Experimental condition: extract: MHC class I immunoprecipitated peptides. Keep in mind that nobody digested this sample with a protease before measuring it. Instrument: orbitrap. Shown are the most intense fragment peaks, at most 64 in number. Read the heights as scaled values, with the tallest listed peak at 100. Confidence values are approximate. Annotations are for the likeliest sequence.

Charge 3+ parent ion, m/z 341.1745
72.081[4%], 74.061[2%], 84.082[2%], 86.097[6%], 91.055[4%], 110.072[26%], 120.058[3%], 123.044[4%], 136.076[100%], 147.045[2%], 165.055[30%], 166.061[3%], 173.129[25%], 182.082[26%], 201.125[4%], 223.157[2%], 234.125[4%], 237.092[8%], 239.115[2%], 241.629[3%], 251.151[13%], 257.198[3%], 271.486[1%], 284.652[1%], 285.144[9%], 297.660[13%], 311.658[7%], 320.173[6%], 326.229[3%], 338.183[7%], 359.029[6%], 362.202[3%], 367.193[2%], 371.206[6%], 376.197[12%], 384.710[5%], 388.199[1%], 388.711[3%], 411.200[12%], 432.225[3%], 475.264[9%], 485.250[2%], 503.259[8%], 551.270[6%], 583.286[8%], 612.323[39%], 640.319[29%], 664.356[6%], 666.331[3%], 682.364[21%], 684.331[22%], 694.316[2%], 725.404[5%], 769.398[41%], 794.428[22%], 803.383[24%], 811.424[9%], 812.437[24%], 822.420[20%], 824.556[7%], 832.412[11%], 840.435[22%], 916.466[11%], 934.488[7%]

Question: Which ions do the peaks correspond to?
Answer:
m/z 182.082: y1 +Y
m/z 583.286: y5
m/z 684.331: y6 +T
m/z 411.200: y7^2 +H
m/z 201.125: b2 +SL
m/z 338.183: b3 +H
m/z 682.364: b6 +TSR
m/z 769.398: b7 +S
m/z 840.435: b8 +A
m/z 803.383: y7-H2O
m/z 916.466: y8-H2O
m/z 320.173: b3-H2O
m/z 664.356: b6-H2O
m/z 376.197: b7-H2O^2
m/z 822.420: b8-H2O
m/z 173.129: a2
m/z 812.437: a8
m/z 223.157: int(LH-CO)
m/z 239.115: int(HT)
m/z 251.151: int(LH)
m/z 432.225: int(TSRS)
m/z 74.061: immonium T
m/z 86.097: immonium L/I
m/z 110.072: immonium H
m/z 136.076: immonium Y

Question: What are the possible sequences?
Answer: {"SLHTSRSAY": "near certain"}

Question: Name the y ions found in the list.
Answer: y1, y5, y6 and y7.

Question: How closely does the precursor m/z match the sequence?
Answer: Expected m/z 341.1736; deviation +2.7 ppm.